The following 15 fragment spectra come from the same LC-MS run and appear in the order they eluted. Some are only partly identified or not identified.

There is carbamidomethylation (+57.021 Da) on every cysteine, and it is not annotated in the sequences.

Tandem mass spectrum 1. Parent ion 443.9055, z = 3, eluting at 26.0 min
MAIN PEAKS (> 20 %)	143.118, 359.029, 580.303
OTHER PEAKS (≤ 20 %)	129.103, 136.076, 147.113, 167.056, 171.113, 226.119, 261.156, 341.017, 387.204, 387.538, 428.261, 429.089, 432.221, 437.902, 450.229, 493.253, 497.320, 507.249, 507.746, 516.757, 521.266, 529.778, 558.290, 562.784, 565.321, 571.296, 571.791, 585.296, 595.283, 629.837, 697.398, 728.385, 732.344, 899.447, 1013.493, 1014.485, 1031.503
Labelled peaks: y1-H2O = 129.103; imm(Y) = 136.076; y1 = 147.113; y2 = 261.156; y4 = 432.221; parent-H2O+++ = 437.902; y9-NH3++ = 521.266; y9++ = 529.778; y5 = 595.283; y11++ = 629.837; y6 = 732.344
ID: AISGLRHYGNNK (prob. 0.90)
Error: -0.2 ppm
Intensity explained: 15%
Specificity: one end was not made by the enzyme

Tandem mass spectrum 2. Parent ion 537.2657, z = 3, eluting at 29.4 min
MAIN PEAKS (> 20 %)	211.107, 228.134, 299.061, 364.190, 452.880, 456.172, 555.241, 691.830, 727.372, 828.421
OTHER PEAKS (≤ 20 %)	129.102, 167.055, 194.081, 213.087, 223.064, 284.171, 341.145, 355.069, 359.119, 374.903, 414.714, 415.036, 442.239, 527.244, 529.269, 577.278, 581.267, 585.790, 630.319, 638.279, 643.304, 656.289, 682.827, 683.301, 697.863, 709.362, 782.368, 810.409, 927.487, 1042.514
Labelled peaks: y1-H2O = 129.102; b2-NH3 = 211.107; internal PD = 213.087; b2 = 228.134; y2 = 284.171; internal QPD = 341.145; internal DQD = 359.119; y7++ = 364.190; y8++ = 414.714; y4 = 442.239; internal PDQD = 456.172; y5 = 529.269; internal PDQDV = 555.241; y11-NH3++ = 577.278; internal PTSGTH = 581.267; y11++ = 585.790; y6 = 630.319; y12++ = 643.304; internal PDQDVT = 656.289; y13-H2O++ = 682.827; b6 = 683.301; y13++ = 691.830; y7-H2O = 709.362; y7 = 727.372; b7 = 782.368; y8-H2O = 810.409; y8 = 828.421; y9 = 927.487; y10 = 1042.514
ID: VQPDQDVTPTSGTHK (prob. 0.99)
Error: +0.6 ppm
Intensity explained: 80%
Specificity: one end was not made by the enzyme

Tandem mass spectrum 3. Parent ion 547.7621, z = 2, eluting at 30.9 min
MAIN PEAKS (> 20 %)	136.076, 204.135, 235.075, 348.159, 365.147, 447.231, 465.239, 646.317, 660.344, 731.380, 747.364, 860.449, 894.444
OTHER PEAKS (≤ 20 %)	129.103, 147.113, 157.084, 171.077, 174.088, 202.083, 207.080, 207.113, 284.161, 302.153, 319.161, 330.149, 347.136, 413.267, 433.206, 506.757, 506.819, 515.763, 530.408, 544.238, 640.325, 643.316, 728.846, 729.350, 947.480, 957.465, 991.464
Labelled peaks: y1-H2O = 129.103; y1 = 147.113; b2-CH4SO = 171.077; y2 = 204.135; a2 = 207.080; b2 = 235.075; b3-CH4SO = 284.161; y3 = 319.161; b3-H2O = 330.149; b3 = 348.159; y4 = 433.206; y9-H2O++ = 465.239; parent-CH4SO++ = 515.763; y6 = 646.317; y7-H2O = 729.350; y7 = 747.364; y8 = 860.449; y9 = 947.480
ID: M(ox)SITVNNN(deam)GK (prob. 0.98)
Error: +2.1 ppm
Intensity explained: 53%

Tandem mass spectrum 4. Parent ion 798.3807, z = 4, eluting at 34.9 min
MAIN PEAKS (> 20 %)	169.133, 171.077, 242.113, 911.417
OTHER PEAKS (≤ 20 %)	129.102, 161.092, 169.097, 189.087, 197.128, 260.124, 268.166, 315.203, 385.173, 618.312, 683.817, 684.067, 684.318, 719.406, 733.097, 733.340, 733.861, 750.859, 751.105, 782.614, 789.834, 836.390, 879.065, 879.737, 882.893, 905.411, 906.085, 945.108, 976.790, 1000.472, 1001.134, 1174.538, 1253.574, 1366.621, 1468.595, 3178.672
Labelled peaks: y1-H2O = 129.102; a2 = 161.092; internal AP = 169.097; internal PV-CO = 169.133; b2-H2O = 171.077; b2 = 189.087; internal PV = 197.128; b3-H2O = 242.113; b3 = 260.124; internal APV = 268.166; y3 = 315.203; internal PESA = 385.173; y6 = 618.312; y7 = 733.340; y15-H2O++ = 789.834; y26+++ = 879.065; y17++ = 882.893; y27+++ = 911.417; y29+++ = 976.790; y30+++ = 1000.472; y23++ = 1174.538; y25++ = 1253.574; y27++ = 1366.621; y14 = 1468.595
ID: TSAPVPESAPAKDATPAKSDDESTTDESSPAK as its M+3 isotope (prob. 0.90)
Intensity explained: 75%

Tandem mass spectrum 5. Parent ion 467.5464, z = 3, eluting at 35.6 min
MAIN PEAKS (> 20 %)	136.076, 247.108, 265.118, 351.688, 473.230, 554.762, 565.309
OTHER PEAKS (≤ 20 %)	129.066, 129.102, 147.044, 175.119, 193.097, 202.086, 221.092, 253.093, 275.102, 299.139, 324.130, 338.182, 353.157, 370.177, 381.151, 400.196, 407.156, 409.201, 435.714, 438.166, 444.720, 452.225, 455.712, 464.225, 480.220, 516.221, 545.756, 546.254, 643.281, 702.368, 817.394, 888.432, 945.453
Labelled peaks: internal GA = 129.066; imm(Y) = 136.076; y1 = 175.119; internal YG-CO = 193.097; internal YG = 221.092; internal DH = 253.093; a2 = 265.118; b2-H2O = 275.102; internal ADH = 324.130; y2 = 338.182; y5++ = 351.688; y9+++ = 370.177; internal GADH = 381.151; y6-H2O++ = 400.196; internal YGAD = 407.156; y6++ = 409.201; y7-H2O++ = 435.714; b3-H2O = 438.166; y7++ = 444.720; y8-H2O++ = 464.225; y8++ = 473.230; internal DHVQ = 480.220; y9-H2O++ = 545.756; y9-NH3++ = 546.254; y9++ = 554.762; y4 = 565.309; y5 = 702.368; y6 = 817.394; y7 = 888.432; y8 = 945.453
ID: EYYGADHVQYR (prob. 0.99)
Error: +1.2 ppm
Intensity explained: 87%
Specificity: one end was not made by the enzyme

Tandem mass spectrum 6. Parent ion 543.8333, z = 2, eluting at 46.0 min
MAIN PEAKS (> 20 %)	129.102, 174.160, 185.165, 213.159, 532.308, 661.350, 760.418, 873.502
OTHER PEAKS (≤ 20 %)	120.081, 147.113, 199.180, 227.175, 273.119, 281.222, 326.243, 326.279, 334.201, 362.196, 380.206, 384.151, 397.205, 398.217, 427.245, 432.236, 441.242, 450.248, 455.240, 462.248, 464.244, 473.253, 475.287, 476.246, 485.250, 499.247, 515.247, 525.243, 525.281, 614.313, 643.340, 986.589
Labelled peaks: y1-H2O = 129.102; y1 = 147.113; a2 = 185.165; internal LI-CO = 199.180; b2 = 213.159; internal LI = 227.175; internal GSQ = 273.119; b3 = 326.243; y4 = 475.287; y5 = 532.308; y6-H2O = 643.340; y6 = 661.350; y7 = 760.418; y8 = 873.502; y9 = 986.589
ID: VLIVEGSQIK as its M+1 isotope (prob. 0.99)
Intensity explained: 69%

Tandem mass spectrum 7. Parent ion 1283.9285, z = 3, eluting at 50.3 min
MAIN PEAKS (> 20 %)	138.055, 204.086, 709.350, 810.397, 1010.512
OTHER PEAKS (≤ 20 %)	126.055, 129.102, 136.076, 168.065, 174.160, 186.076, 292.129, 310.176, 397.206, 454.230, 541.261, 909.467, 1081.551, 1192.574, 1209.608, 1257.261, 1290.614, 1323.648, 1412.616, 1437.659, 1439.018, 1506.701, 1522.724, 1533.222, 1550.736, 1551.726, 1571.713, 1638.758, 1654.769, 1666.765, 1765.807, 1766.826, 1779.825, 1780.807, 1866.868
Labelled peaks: y1-H2O = 129.102; imm(Y) = 136.076; b2 = 292.129; y2 = 310.176; y3 = 397.206; y4 = 454.230; y5 = 541.261; y7 = 709.350; y8 = 810.397; y9 = 909.467; y10 = 1010.512; y11 = 1081.551; y12-NH3 = 1192.574; y12 = 1209.608; b11 = 1290.614; y13 = 1323.648; a13 = 1522.724; b13 = 1550.736; y15 = 1551.726; b30++ = 1654.769; y16 = 1666.765; b15 = 1765.807; y17 = 1780.807; b16 = 1866.868
ID: YQSYSGVSRYVM(ox)ISQTTTNDNNNQATVTPASGSYK as its M+1 isotope (prob. 0.65); else YQSYSGVSRYVM(ox)ISQTTTN(deam)DNNNQATVTPASGSYK (prob. 0.25)
A deamidated peptide is hard to tell from a heavier isotope of the unmodified one.

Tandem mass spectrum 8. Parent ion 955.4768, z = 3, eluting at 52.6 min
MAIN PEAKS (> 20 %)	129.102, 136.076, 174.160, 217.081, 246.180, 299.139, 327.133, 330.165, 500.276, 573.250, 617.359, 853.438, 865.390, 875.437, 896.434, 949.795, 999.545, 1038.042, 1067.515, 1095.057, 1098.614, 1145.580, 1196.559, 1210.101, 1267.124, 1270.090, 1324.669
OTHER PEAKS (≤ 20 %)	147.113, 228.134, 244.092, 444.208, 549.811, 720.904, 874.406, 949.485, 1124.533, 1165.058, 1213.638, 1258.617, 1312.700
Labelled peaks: y1-H2O = 129.102; imm(Y) = 136.076; y1 = 147.113; b2 = 217.081; internal IN = 228.134; internal NE = 244.092; y2 = 246.180; b3 = 330.165; b4 = 444.208; y9++ = 500.276; y10++ = 549.811; b5 = 573.250; y5 = 617.359; y13++ = 720.904; y9 = 999.545; y19++ = 1095.057; y10 = 1098.614; y20++ = 1145.580; y21++ = 1210.101; y11 = 1213.638; y22-NH3++ = 1258.617; y22++ = 1267.124; y12 = 1312.700
ID: TDINETDDQYQVKVDVPGIDKQDVK as its M+2 isotope (prob. 0.99)
Intensity explained: 58%

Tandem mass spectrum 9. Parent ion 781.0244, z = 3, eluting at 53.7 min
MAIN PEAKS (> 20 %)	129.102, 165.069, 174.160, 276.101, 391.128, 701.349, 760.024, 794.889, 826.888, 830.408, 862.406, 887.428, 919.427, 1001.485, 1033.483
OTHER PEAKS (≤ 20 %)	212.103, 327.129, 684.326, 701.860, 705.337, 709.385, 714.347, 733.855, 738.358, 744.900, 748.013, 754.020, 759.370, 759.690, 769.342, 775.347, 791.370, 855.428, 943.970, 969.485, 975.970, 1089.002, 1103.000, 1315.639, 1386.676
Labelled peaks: b2-CH4SO = 212.103; b2 = 276.101; b3-CH4SO = 327.129; b3 = 391.128; y12++ = 684.326; y13++ = 733.855; parent-CH4SO+++ = 759.690; parent-CH4SO+++ isotope = 760.024; parent-NH3+++ = 775.347; y14++ = 791.370; y15++ = 826.888; y16++ = 862.406; y17++ = 919.427; y18++ = 975.970; y19++ = 1033.483; y20-NH3++ = 1089.002
ID: M(ox)QDLNAADVEAAMRM(diox)IEGTAR (prob. 0.20); else M(ox)QDLNAADVEAAM(diox)RMIEGTAR (prob. 0.15); else anything else (prob. 0.65)
Positional isomers that this scan does not fully resolve.

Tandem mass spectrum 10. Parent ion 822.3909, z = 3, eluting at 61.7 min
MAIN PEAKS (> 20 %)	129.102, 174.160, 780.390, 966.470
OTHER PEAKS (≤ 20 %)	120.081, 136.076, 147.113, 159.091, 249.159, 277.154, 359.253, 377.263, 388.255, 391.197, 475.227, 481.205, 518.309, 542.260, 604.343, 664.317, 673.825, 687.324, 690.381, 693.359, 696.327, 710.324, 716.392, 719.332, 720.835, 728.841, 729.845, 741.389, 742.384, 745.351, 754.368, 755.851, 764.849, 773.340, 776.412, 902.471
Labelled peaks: imm(F) = 120.081; y1-H2O = 129.102; imm(Y) = 136.076; y1 = 147.113; imm(W) = 159.091; a2 = 249.159; b2 = 277.154; y3 = 388.255; b3 = 391.197; y8-NH3++ = 475.227; b5-NH3 = 542.260; y6 = 693.359; y7-CH4SO = 716.392; b7 = 745.351; y7 = 780.390; y8-CH4SO = 902.471; y8 = 966.470
ID: YLNPAGESFTSSSGVWSSAM(ox)IQK as its M+2 isotope (prob. 0.90)
Intensity explained: 43%

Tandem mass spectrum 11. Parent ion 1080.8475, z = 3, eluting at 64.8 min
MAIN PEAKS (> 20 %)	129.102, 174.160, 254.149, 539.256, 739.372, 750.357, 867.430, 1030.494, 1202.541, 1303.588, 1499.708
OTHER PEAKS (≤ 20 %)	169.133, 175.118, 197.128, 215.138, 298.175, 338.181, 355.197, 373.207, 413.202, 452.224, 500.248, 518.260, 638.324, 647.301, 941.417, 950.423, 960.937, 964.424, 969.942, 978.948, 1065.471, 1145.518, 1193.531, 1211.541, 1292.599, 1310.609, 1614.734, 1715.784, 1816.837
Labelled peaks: internal PV-CO = 169.133; y1 = 175.118; internal PV = 197.128; internal LT = 215.138; b3-H2O = 254.149; internal PVT = 298.175; y2 = 338.181; b4-H2O = 355.197; b4 = 373.207; internal TDPV = 413.202; y3 = 452.224; b5-H2O = 518.260; y4 = 539.256; y5 = 638.324; b6-H2O = 647.301; y6 = 739.372; y13++ = 750.357; y7 = 867.430; b9-H2O = 964.424; y8 = 1030.494; b10-H2O = 1065.471; y9 = 1145.518; b12-H2O = 1193.531; y10 = 1202.541; b12 = 1211.541; b13-H2O = 1292.599; y11 = 1303.588; b13 = 1310.609; y13 = 1499.708; y14 = 1614.734; y15 = 1715.784; y16 = 1816.837
ID: ATVTYEDTTTGAVLTTDPVTGDYQTVSNYR as its M+1 isotope (prob. 0.99)
Intensity explained: 84%

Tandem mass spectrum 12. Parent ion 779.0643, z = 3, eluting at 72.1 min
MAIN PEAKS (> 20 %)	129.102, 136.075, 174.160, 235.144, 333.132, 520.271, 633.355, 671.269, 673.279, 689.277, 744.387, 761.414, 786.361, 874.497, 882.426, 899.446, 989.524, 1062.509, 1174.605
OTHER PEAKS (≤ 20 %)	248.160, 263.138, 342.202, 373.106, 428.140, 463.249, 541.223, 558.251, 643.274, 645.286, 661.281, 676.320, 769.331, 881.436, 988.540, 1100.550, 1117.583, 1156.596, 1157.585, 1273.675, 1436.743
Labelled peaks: y1-H2O = 129.102; imm(Y) = 136.075; internal YV-CO = 235.144; y2 = 248.160; internal YV = 263.138; internal IDL = 342.202; b5-NH3 = 428.140; y5 = 463.249; y6 = 520.271; b6-NH3 = 541.223; b6 = 558.251; y7 = 633.355; a7 = 645.286; b7 = 673.279; y8-NH3 = 744.387; y8 = 761.414; b8-NH3 = 769.331; b8 = 786.361; y9 = 874.497; b9-H2O = 881.436; b9-NH3 = 882.426; b9 = 899.446; y10 = 989.524; b10 = 1062.509; y11-NH3 = 1100.550; y11 = 1117.583; y12-H2O = 1156.596; y12-NH3 = 1157.585; y12 = 1174.605; y13 = 1273.675; y14 = 1436.743
ID: ASDGNIDLIYVGQN(deam)LQIGGSATK (prob. 0.95)
Error: +0.3 ppm
Intensity explained: 81%

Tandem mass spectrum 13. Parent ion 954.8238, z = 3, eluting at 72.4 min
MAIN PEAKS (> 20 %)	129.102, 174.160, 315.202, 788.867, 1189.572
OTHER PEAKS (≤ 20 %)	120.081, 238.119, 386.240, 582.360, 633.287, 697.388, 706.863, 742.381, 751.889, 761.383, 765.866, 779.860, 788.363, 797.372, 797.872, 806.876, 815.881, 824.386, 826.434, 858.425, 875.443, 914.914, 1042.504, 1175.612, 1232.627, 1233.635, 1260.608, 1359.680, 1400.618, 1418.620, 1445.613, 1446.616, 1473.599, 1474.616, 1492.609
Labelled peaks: imm(F) = 120.081; y1-H2O = 129.102; y3 = 315.202; y4 = 386.240; y6 = 582.360; b6 = 633.287; y7 = 697.388; b14-H2O++ = 706.863; b15-H2O++ = 742.381; b7 = 761.383; y8 = 826.434; y10 = 1042.504; b11 = 1175.612; y11 = 1189.572; b12 = 1232.627; b12 isotope = 1233.635; y12 = 1260.608; y13 = 1359.680
ID: AGFEDLKPVFAGPTAVAFSEEDPVAPAK as its M+2 isotope (prob. 0.99)
Intensity explained: 45%

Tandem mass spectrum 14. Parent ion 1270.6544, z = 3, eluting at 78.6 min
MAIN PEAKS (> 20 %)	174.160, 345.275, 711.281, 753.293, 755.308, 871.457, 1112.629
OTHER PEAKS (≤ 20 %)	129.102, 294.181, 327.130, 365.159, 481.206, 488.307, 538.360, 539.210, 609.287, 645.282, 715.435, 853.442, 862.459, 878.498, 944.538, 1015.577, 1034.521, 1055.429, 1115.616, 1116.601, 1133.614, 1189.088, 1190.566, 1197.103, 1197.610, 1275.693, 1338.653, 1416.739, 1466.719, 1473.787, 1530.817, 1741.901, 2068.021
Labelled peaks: y1-H2O = 129.102; internal PDN = 327.130; y4 = 488.307; b5 = 538.360; internal PGEPID = 609.287; y6 = 715.435; y17-H2O++ = 862.459; y17++ = 871.457; b8 = 878.498; y9 = 944.538; y10 = 1015.577; y20++ = 1034.521; y11 = 1112.629; b11-H2O = 1115.616; b11-NH3 = 1116.601; b11 = 1133.614; y23++ = 1197.103; y23++ isotope = 1197.610; y12 = 1275.693; y26++ = 1338.653; b14 = 1416.739; y14 = 1473.787; y15 = 1530.817; b17 = 1741.901; b20 = 2068.021
ID: LLPLTPENPGTPGEPIDPDNPNGPTYPAGTAVQDLIK as its M+1 isotope (prob. 0.90)
Intensity explained: 58%

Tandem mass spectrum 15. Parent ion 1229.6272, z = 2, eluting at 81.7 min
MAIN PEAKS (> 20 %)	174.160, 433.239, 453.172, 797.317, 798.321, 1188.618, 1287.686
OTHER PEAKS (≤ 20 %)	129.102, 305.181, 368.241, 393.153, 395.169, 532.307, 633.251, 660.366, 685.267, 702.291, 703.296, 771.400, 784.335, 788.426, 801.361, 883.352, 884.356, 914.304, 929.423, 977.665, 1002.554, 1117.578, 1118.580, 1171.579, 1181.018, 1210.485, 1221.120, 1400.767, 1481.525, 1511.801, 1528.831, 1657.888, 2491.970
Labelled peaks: y1-H2O = 129.102; y3 = 305.181; y5 = 433.239; y6 = 532.307; y7 = 660.366; b6-NH3 = 685.267; b6 = 702.291; b6 isotope = 703.296; y8-NH3 = 771.400; b7-NH3 = 784.335; y8 = 788.426; b7 = 801.361; b8 = 929.423; y10 = 1002.554; y11 = 1117.578; y11 isotope = 1118.580; y12 = 1188.618; y13 = 1287.686; y14 = 1400.767; y15-NH3 = 1511.801; y15 = 1528.831
ID: QLSDEEVQQIVADTIQQVGATGK as its M+1 isotope (prob. 0.99)
Intensity explained: 41%

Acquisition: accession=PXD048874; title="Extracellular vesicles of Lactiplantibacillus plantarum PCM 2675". Recorded for this sample: organism: Lactiplantibacillus plantarum; strain: PCM 2675; material: extracellular vesicles; medium: MRS agar. Protein digestion was performed with trypsin. Instrument of acquisition: Q Exactive HF.